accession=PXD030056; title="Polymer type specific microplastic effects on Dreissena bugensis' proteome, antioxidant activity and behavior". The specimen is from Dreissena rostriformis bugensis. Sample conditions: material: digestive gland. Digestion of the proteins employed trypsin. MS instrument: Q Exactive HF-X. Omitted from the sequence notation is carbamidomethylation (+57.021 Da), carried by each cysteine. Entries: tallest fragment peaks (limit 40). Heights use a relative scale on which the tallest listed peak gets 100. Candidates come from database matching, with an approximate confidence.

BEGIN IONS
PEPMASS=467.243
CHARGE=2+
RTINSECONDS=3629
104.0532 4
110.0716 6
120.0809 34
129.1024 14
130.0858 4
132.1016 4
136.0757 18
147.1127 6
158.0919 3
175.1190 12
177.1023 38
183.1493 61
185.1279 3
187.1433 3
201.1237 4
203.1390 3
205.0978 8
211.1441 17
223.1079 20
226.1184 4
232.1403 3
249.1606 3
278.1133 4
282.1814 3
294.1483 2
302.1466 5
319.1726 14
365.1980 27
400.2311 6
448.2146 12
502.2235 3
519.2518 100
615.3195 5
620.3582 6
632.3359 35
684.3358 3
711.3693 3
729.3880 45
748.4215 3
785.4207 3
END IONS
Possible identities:
- GFPIAEGSR (confidence 99%)
Modified residues: none
Calculated mass: 932.4716 Da
Bond coverage: 6 of 8
Protein match: Carbonic anhydrase (DPMN_170993, A0A9D4DYE4)
Residues: 18-26
Specificity: one end was not made by the enzyme
Order not shown by the fragments: G1-F2, G7-S8
Peak assignments:
175.1190  y1
319.1726  y3
448.2146  y4
519.2518  y5
632.3359  y6
729.3880  y7
365.1980  y7++
205.0978  b2
302.1466  b3
615.3195  b6
158.0919  y1-NH3
502.2235  y5-NH3
177.1023  a2
183.1493  PI-CO internal
185.1279  IA internal
211.1441  PI internal
282.1814  PIA internal
120.0809  Imm-F